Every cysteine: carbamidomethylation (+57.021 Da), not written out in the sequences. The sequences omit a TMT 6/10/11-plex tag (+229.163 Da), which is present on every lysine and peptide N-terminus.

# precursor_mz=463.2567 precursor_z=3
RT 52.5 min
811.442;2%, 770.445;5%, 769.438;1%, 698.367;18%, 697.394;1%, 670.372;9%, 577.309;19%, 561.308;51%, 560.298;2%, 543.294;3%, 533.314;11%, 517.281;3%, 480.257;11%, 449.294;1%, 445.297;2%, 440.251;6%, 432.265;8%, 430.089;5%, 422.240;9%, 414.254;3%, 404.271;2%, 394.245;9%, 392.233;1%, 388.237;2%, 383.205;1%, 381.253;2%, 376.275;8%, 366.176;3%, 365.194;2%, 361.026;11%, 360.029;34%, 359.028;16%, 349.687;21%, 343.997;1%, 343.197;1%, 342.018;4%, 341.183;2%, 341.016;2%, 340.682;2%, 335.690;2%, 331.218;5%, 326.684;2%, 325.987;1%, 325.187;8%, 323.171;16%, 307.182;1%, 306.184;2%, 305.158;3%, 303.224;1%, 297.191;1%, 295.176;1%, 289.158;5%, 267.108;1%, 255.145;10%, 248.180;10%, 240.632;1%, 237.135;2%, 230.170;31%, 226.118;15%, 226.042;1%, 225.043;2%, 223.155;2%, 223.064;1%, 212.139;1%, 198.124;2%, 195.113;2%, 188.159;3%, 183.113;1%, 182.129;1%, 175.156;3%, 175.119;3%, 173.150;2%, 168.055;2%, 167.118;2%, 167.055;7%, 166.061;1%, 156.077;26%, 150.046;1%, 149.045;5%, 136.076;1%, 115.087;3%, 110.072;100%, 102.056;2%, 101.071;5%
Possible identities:
1) TTEHIPPQVH, secure, 99%
Mods: only the fixed ones; Molecular formula: C59[13C]4H99N16[15N]O18; Theoretical neutral mass: 1386.7459 Da; Mass error: +1.7 ppm; Share of listed intensity explained: 69%; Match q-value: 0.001; Termini: one end was not made by the enzyme; Order not fixed by the main ion series: none
Ion assignments: 101.071 [imm(Q)], 102.056 [imm(E)], 110.072 [imm(H)], 156.077 [y1], 167.118 [int. PP-CO], 195.113 [int. PP], 198.124 [int. PQ-CO], 226.118 [int. PQ], 230.170 [whole tag], 237.135 [y2-H2O], 240.632 [y4++], 255.145 [y2], 267.108 [int. EH], 289.158 [y5++], 303.224 [a1], 323.171 [int. PPQ], 325.187 [int. PQV], 331.218 [b1], 340.682 [b4-H2O++], 349.687 [b4++], 365.194 [y3-H2O], 366.176 [y3-NH3], 383.205 [y3], 404.271 [a2], 414.254 [b2-H2O], 422.240 [int. PPQV], 432.265 [b2], 480.257 [y4], 533.314 [a3], 543.294 [b3-H2O], 561.308 [b3], 577.309 [y5], 670.372 [a4], 698.367 [b4]

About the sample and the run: Source species: Canis lupus familiaris. Sample conditions: material: blood plasma. Protein digestion was performed with trypsin. Run on Q Exactive Plus.